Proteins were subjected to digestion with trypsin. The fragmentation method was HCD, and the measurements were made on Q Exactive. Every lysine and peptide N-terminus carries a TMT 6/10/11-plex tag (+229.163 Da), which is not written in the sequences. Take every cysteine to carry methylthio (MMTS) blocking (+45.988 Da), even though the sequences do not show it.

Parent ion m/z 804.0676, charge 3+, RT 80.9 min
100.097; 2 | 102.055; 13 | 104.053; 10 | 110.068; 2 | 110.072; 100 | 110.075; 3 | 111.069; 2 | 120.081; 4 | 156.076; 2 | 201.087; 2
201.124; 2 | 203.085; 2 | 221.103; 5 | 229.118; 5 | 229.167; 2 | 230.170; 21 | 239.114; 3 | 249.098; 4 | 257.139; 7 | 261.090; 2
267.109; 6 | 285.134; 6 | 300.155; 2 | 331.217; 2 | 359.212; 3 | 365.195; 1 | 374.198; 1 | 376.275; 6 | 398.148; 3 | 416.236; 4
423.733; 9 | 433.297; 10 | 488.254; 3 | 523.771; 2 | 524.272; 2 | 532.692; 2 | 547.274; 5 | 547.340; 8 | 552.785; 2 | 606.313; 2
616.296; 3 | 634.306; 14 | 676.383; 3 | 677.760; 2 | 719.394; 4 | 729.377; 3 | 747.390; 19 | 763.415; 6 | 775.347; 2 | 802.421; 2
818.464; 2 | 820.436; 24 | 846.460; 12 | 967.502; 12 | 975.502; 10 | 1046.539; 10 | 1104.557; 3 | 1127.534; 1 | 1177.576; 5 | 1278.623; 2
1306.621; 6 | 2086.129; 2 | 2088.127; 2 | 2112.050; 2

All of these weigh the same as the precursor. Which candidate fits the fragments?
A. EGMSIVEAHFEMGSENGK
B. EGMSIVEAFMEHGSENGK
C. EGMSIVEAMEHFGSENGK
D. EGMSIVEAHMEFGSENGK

Candidate C. Matching b and y ions: 14 for A, 14 for B, 19 for C and 15 for D.

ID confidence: 0.99
Interpreted peaks: y1 (376.28); y2 (433.30); y3 (547.34); y4 (676.38); y5 (763.42); y6 (820.44); y7 (967.50); y8 (1104.56); y8++ (552.79); b1 (359.21); b2 (416.24); b3 (547.27); b4 (634.31); b5 (747.39); b6 (846.46); b7 (975.50); b8 (1046.54); b9 (1177.58); b10 (1306.62); y6-H2O (802.42); b4-H2O (616.30); b5-H2O (729.38); a1 (331.22); a4 (606.31); a5 (719.39); a6 (818.46); a10 (1278.62); int(EA) (201.09); int(SI) (201.12); int(AM) (203.09); int(VE) (229.12); int(EH-CO) (239.11); int(EH-H2O) (249.10); int(HF-CO) (257.14); int(ME) (261.09); int(EH) (267.11); int(HF) (285.13); int(VEA) (300.16); int(MEH) (398.15); imm(E) (102.06); imm(M) (104.05); imm(H) (110.07); imm(F) (120.08); tag ion (230.17)